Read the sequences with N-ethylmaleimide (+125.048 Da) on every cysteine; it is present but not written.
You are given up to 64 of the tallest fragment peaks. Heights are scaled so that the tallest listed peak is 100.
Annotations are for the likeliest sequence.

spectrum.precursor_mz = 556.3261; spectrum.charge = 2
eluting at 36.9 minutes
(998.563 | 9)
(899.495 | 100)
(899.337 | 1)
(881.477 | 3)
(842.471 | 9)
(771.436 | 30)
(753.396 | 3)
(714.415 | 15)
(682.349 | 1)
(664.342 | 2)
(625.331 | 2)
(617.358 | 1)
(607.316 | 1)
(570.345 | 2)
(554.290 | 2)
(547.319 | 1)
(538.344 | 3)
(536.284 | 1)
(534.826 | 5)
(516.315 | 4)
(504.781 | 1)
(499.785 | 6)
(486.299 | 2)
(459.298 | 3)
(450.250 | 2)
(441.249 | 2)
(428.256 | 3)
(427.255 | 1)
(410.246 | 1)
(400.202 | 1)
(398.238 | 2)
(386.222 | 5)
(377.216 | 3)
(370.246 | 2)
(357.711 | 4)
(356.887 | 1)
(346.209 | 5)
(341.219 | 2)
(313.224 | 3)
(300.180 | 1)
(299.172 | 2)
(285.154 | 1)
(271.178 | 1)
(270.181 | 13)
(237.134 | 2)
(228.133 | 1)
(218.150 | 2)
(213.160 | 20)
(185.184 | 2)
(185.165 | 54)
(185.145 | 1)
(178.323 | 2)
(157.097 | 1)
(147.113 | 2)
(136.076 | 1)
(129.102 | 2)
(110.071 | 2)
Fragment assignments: {"129.10": "y1-H2O", "147.11": "y1", "157.10": "VG internal", "185.17": "a2", "213.16": "b2", "218.15": "y2", "228.13": "VGA internal", "270.18": "b3", "271.18": "y3-H2O", "285.15": "VGAG internal", "299.17": "GLGA internal", "300.18": "y7-H2O^2", "313.22": "a4", "341.22": "b4", "346.21": "y4", "357.71": "y8^2", "370.25": "a5", "377.22": "y9-H2O^2", "386.22": "y9^2", "398.24": "b5", "441.25": "y11-H2O^2", "450.25": "y11^2", "459.30": "y5", "499.79": "y12^2", "516.32": "y6", "547.32": "precursor-H2O^2", "617.36": "y7", "714.42": "y8", "771.44": "y9", "842.47": "y10", "881.48": "y11-H2O", "899.50": "y11", "998.56": "y12"}
Candidate: IVGAGPTGLGAAK, probability 99%
Modifications: none | Error: -1.9 ppm | Bond coverage: 11 of 12 | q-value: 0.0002 | Precursor neutral mass: 1110.638 Da | Peptide ends: one end was not made by the enzyme | Stretches of unproven order: G10-A11

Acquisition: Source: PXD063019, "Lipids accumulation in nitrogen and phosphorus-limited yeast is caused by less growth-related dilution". Organisms in this study: Yarrowia lipolytica and Rhodotorula toruloides. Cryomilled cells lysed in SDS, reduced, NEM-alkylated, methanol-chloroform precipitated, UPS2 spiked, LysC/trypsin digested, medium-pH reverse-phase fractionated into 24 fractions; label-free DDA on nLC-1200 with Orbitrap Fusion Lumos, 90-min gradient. The proteins had been digested by trypsin. These are HCD spectra.